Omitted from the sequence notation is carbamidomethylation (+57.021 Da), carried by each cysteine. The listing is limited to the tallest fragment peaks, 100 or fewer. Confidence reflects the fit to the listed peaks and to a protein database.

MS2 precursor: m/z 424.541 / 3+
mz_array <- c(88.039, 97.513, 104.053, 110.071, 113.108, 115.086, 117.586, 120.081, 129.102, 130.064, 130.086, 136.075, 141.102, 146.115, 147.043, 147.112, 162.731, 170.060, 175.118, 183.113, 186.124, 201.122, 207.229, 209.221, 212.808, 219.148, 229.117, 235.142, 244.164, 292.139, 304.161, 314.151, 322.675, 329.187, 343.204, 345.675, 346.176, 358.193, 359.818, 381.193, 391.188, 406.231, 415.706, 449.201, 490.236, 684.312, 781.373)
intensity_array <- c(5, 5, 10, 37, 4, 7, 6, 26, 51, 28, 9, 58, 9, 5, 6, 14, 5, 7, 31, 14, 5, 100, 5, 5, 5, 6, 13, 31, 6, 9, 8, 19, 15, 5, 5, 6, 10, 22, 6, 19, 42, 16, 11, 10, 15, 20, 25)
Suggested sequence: DLYVPGHWER 99%
Modifications: none
Matched intensity: 49%
Bonds covered: 7 of 9
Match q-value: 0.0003
Species: Nitrospira moscoviensis
Precursor neutral mass: 1270.601 Da
Marked peaks: [(175.118, "y1"), (304.161, "y2"), (490.236, "y3"), (314.151, "y4^2"), (684.312, "y5"), (781.373, "y6"), (391.188, "y6^2"), (229.117, "b2"), (88.039, "a1"), (201.122, "a2"), (292.139, "internal PGH"), (110.071, "H immonium"), (136.075, "Y immonium")]

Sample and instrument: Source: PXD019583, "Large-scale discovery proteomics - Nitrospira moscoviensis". Taxon: Nitrospira moscoviensis. Sample details: run type: fraction series; strain: M-1; genome: NZ_CP011801.1; material: cells; medium: NOB mineral salts medium with nitrite; setting: membrane bioreactor, steady state; extract: soluble protein fraction, high pH reversed-phase fractionated; fraction: high pH fraction 4. The digesting enzyme was trypsin. MS instrument: Q Exactive.